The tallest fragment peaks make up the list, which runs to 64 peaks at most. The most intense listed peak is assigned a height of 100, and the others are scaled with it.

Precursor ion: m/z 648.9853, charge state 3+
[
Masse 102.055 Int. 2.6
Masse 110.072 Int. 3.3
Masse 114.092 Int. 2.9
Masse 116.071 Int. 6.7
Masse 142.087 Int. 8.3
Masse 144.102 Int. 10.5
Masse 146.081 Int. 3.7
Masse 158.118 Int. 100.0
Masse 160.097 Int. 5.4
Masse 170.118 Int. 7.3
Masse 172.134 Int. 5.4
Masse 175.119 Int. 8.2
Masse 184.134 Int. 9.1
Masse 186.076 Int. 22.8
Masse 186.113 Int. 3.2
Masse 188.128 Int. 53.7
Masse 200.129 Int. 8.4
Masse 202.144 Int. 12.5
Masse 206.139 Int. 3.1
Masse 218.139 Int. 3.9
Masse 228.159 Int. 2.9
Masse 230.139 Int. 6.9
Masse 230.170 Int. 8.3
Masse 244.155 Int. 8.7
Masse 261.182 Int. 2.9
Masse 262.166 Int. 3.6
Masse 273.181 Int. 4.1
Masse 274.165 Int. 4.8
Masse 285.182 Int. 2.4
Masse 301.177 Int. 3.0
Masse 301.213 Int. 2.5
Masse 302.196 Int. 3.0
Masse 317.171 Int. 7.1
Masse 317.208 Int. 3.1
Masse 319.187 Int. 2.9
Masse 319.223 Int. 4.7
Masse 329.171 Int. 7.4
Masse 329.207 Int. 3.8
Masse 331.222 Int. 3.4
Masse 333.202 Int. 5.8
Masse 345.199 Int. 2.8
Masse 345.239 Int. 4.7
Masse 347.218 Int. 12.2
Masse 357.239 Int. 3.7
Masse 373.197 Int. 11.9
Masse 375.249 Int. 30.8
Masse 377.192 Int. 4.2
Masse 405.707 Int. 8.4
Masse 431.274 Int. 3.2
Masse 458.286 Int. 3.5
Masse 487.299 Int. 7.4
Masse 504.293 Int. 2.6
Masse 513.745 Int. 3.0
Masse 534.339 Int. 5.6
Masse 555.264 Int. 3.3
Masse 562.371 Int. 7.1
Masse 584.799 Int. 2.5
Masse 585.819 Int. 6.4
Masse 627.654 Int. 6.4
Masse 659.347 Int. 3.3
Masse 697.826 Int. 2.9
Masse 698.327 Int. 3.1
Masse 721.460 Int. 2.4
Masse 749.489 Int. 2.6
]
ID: (tmt)-DRGHDSEM(ox)IGDLQAR (very likely)
Modified residues: a TMT 6/10/11-plex tag on the N-terminus and oxidation on M8
Molecular formula: C75[13C]4H130N25[15N]O29S
Monoisotopic mass: 1943.9322 Da
Precursor mass error: +0.9 ppm
Share of listed intensity explained: 13%
Bond coverage: 6 of 14
Protein match: Rho-associated protein kinase 1 (Rock1, P70335)
Position in protein: 616-630
Ion assignments: 102.055 = immonium E; 110.072 = immonium H; 175.119 = y1+; 230.170 = cleaved tag; 244.155 = y4++; 317.208 = a1+; 345.199 = b1+; 405.707 = b5++; 487.299 = y4+; 513.745 = b7++; 627.654 = prec-CH4SO+++; 659.347 = y6+

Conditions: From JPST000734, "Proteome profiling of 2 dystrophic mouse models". This sample is of Mus musculus origin. The sample: strain: C57BL/6 background; material: tibialis anterior muscle; health: mixed: healthy and Duchenne muscular dystrophy models; time: 16 weeks of age; multiplexed genotypes: wild type, mdx, mdx52 (3 mice each); fraction: IEF fraction 49. For digestion, trypsin was used. For these measurements the instrument was Q Exactive and fragmentation was done by HCD.